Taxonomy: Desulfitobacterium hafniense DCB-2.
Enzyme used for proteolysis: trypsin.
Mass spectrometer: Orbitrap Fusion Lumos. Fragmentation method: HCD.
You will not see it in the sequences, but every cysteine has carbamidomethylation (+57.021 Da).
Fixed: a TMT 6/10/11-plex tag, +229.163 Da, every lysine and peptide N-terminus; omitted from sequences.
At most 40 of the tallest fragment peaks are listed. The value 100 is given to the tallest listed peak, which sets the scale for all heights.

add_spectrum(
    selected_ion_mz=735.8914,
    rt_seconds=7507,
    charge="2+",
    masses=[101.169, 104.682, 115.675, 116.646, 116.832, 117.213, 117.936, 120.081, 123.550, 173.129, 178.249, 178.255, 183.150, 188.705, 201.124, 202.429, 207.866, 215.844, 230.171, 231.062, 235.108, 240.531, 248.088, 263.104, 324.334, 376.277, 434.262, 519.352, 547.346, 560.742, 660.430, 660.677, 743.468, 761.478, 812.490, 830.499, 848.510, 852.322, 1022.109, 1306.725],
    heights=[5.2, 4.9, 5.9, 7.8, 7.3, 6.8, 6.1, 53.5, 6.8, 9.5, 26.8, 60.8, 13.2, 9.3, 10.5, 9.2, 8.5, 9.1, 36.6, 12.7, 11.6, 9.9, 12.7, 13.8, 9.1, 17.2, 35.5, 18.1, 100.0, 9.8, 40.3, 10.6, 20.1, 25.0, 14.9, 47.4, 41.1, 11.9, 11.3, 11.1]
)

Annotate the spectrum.
120.081 [immonium F], 173.129 [int. SI-CO], 201.124 [int. SI], 230.171 [intact tag], 231.062 [y2-NH3], 235.108 [int. FD-CO], 248.088 [y2], 263.104 [int. FD], 434.262 [b2], 519.352 [a3], 547.346 [b3], 660.430 [b4], 743.468 [b5-H2O], 761.478 [b5], 830.499 [b6-H2O], 848.510 [b6]

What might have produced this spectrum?
GFIITSIFDND
Estimated probability: 99%
Alternatives: n/a

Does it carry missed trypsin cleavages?
Missed cleavages: none.

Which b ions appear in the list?
b2, b3, b4, b5 and b6.